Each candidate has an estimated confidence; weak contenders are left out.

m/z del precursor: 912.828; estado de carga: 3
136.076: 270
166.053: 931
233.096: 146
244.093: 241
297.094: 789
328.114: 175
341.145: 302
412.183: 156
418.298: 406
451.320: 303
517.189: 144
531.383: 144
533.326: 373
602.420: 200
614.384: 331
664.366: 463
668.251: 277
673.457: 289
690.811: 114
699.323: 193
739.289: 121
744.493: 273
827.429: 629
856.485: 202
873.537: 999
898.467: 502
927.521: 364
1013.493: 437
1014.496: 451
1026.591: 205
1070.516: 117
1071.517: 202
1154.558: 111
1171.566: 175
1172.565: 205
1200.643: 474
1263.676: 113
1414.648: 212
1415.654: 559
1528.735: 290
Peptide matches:
1. (+304.21)-LLAAAEPDDPQDAVVANQYK(+304.21) [0.99]
Calculated monoisotopic mass: 2735.4627 Da; Cleavages seen: 12 of 19; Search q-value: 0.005; Source protein: Ubiquitin-conjugating enzyme E2 K (Ube2k, P61087); Location: 116-135; Taxon: Mus musculus; Specificity: one end was not made by the enzyme; Residues whose order the peaks leave open: P7-D9, P10-V14, N17-Q18
Interpreted peaks:
- 451.320: y1
- 614.384: y2
- 856.485: y4
- 927.521: y5
- 1026.591: y6
- 418.298: b1
- 531.383: b2
- 602.420: b3
- 673.457: b4
- 744.493: b5
- 873.537: b6
- 1200.643: b9
- 328.114: int. PDD
- 341.145: int. DPQ
- 412.183: int. PQDA
- 668.251: int. PDDPQD
- 136.076: immonium Y

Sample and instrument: Species of origin: Mus musculus. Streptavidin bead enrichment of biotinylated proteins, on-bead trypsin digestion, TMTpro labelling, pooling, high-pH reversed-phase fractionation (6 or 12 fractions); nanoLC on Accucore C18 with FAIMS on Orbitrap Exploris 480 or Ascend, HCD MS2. Protein digestion was performed with trypsin. Fragmentation mode: HCD.